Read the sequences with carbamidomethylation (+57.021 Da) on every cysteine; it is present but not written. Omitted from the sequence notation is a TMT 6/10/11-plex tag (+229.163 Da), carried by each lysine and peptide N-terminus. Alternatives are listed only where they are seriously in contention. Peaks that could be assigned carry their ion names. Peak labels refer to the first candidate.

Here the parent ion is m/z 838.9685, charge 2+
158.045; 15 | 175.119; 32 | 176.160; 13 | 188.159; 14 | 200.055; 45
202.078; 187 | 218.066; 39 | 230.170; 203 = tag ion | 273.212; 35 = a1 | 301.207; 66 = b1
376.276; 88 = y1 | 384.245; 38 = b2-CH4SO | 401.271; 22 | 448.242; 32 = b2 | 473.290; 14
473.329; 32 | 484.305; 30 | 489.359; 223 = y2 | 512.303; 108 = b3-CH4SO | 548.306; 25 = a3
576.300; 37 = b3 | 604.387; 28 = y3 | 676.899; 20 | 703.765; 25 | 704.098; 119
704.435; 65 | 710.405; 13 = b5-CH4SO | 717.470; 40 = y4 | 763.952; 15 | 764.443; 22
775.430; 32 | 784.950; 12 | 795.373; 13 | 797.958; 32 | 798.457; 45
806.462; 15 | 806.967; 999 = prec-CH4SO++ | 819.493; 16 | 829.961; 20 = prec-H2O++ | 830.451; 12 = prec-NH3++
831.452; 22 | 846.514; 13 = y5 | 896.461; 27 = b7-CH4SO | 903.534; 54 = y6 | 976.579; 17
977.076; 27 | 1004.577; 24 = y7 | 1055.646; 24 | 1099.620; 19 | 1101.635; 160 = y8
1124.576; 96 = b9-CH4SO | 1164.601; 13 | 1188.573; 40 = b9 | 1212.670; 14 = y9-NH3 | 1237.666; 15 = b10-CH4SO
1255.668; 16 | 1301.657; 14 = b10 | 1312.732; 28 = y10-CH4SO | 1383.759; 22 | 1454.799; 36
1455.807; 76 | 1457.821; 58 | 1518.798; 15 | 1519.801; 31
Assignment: AM(ox)QPTGELDLK
Match probability: 99%
Other possibilities: none in contention
Calculated monoisotopic mass: 1675.9221 Da | Error: +0.2 ppm | Matched intensity: 66% | Bonds covered: 10 of 10 | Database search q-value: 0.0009 | Protein: TonB-dependent receptor (EU348_00040, A0A411DH30) | Peptide ends: one end was not made by the enzyme | Residues the ladder does not order: none

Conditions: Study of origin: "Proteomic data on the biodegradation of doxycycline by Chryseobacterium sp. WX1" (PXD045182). Species sampled: Chryseobacterium sp. P567. Sample details: strain: WX1; material: cells; time: 24 h; medium: doxycycline degradation medium. Protease used: trypsin. Acquired on Orbitrap Exploris 480 with HCD.